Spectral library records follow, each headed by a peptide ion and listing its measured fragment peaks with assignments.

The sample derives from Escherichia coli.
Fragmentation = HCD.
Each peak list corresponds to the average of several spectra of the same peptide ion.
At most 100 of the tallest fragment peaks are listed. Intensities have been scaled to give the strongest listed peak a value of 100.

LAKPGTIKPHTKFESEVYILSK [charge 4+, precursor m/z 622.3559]
175.121 19
185.130 23 b2
185.167 10
186.125 10
200.141 60 internal AK
201.125 17 internal LS
214.120 10
215.141 7 internal TI
216.136 14 y2-H2O
229.120 24 internal EV
234.147 72 y2
235.120 25 internal PH
238.120 8 internal PGT-H2O
249.161 12 internal YI-CO
256.131 17 internal PGT
277.156 13 internal YI
313.226 7 b3
314.173 10
323.211 6
328.176 7
341.222 12 b7++
347.231 62 y3
351.207 10
369.217 16 internal PGTI
382.228 12
431.765 10
445.762 9
460.316 27 y4
471.783 8
480.789 14
502.784 10
513.824 13
545.316 11
554.320 9
559.971 13 y14+++
576.329 8 y20++++
576.578 13 y20++++ iso1
588.998 8 b16+++
589.351 10
601.346 7
604.351 8
612.860 8
613.363 15
618.841 14
624.381 14
625.403 8
678.361 12
681.439 10 b7
683.388 7
704.383 13
713.398 12 y12-H2O++
717.879 8
718.383 8
719.402 33
720.392 9
722.457 27 y6
723.448 8 y6 iso1
725.406 100 y19+++
726.879 17
731.423 12
740.369 7 internal PHTKFE
761.409 76
762.767 7
768.103 11 y20+++
768.440 17 y20+++ iso1
776.418 17
782.419 12 y13-NH3++
790.926 14 y13++
791.438 32
799.426 8
830.448 13 y14-H2O++
832.468 8
839.453 41 y14++
848.954 7
851.493 11 y7
857.950 26
860.475 20
882.993 8 b16++
890.518 10
891.505 7
903.514 13
903.998 10
914.501 19
915.553 20
932.526 8 b17++
938.527 29 y8
957.494 9
958.495 10
971.040 7
974.524 22
1004.554 12
1005.554 13 b18-NH3++
1014.555 13
1039.083 13 y18++
1039.579 18 y18++ iso1
1040.605 7
1067.576 17 y9
1087.603 17 y19++
1214.639 26 y10
1444.775 7
Confidence in the match: almost certain

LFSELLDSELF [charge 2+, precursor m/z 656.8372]
102.056 11 immonium E
103.055 4
120.081 100 immonium F
129.103 2
130.050 2
131.049 2
149.060 3
166.087 82 y1
175.072 2 internal DS-CO
175.119 2
185.056 4 internal DS-H2O
189.087 3 internal SE-CO
197.129 2
199.072 8 internal SE-H2O
199.181 3 internal LL-CO
203.067 5 internal DS
215.140 4 internal EL-CO
217.083 21 internal SE
217.097 2 internal FS-H2O
227.176 7 internal LL
229.119 4 internal LD
233.165 21 a2
235.108 3 internal FS
243.135 8 internal EL
261.160 12 b2
279.171 23 y2
284.161 2
286.104 1
298.140 3 internal LDS-H2O
301.228 2
302.807 3
312.156 11 internal SEL-H2O
314.099 16 internal DSE-H2O
316.151 2 internal LDS
329.223 3
330.166 26 internal SEL
332.109 15 internal DSE
338.208 2 internal ELL-H2O
342.203 6 internal LLD
346.141 6 internal FSE-H2O
348.193 4 b3
356.219 2 internal ELL
364.151 7 internal FSE
374.245 2
399.188 2
409.173 1
415.256 2
417.199 2
425.240 8
427.183 8
431.230 2
432.213 3
441.215 2
443.250 10 internal SELL
449.241 4 a4
453.235 2
459.225 12 b4-H2O
471.246 2 internal ELLD
477.236 16 b4
512.273 1
513.258 1
527.288 2
528.244 2
530.284 2
538.325 3
540.268 7
544.315 2
545.298 7
546.256 2
556.336 3
562.325 9 a5
572.309 9 b5-H2O
574.252 2
590.320 14 b5
592.263 2 y5-H2O
627.301 2
643.261 2
659.338 2
661.278 2
671.364 2
675.300 1
675.409 2 a6
685.393 3 b6-H2O
687.335 3
703.404 5 b6
705.346 4 y6-H2O
738.332 2
756.344 4
774.361 4
790.327 2
792.380 1
800.418 2 b7-H2O
818.431 5 b7
869.433 2
887.449 4 b8-H2O
903.411 3
905.463 2 b8
921.423 2
1016.496 3 b9-H2O
1034.507 2 b9
Confidence in the match: almost certain

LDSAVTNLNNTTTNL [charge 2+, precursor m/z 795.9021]
120.081 10
129.102 13
132.102 8 y1
136.076 10
147.113 15
159.077 15 internal SA
166.087 11
171.113 10 internal AV
175.119 15
183.113 17
185.092 15 internal TT-H2O
187.108 18
198.087 9
199.072 9
200.139 25
201.123 33 a2
203.067 7 internal DS
203.103 9 internal TT
212.092 31
213.123 10
229.094 16 internal NN
229.118 100 b2
246.145 61 y2
256.093 26 internal DSA-H2O
258.145 21 internal SAV
274.103 29 internal DSA
284.161 18
298.139 34 b3-H2O
299.138 10 b3-H2O iso1
316.150 40 b3
328.188 10
329.183 16 y3-H2O
341.182 28
347.192 24 y3
359.193 15 a4
369.178 62 b4-H2O
373.172 41 internal DSAV
387.189 39 b4
413.179 11
456.214 10 internal NLNN
458.260 18 a5
470.225 7
486.257 29 b5
514.231 7
540.244 10
569.294 13 b6-H2O
587.304 11 b6
623.280 9
640.306 10
641.290 13
666.310 10
683.335 10 b7-H2O
684.326 11 b7-NH3
701.345 16 b7
724.330 11
725.318 11
741.348 11
742.340 11
773.830 25
814.424 16 b8
Confidence in the match: almost certain

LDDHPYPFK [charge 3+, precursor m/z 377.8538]
101.108 3 immonium K
102.055 7
104.053 5
110.072 94 immonium H
112.087 3
113.072 2
115.087 3
120.081 38 immonium F
129.102 86 y1-H2O
130.087 61 y1-NH3
136.076 17 immonium Y
138.066 3
141.066 4
143.118 5
147.113 100 y1
155.082 1
156.077 16
157.097 2
157.134 5
159.077 16
169.134 5
175.120 12
178.134 6
183.113 12
185.165 2
187.144 4
197.128 2
201.124 13 a2
203.102 2
217.080 5
217.134 31 internal PF-CO
225.099 10 internal DH-CO
227.106 3
229.119 6 b2
233.129 22
235.119 5 internal HP
236.067 7
245.127 18 internal PF
253.093 26 internal DH
262.153 2
263.139 8
294.181 21 y2
322.189 8
326.179 10 y5++
340.126 8
350.110 27
358.175 6 internal PYP
368.120 48 internal DDH
373.224 6 y3-H2O
391.234 98 y3
394.709 23 y6++
418.239 2
452.224 6 y7++
453.210 6
500.729 8 y8-H2O++
509.736 29 y8++
554.298 15 y4
600.241 13
628.237 42
651.351 57 y5
701.433 8
872.362 9
Confidence in the match: almost certain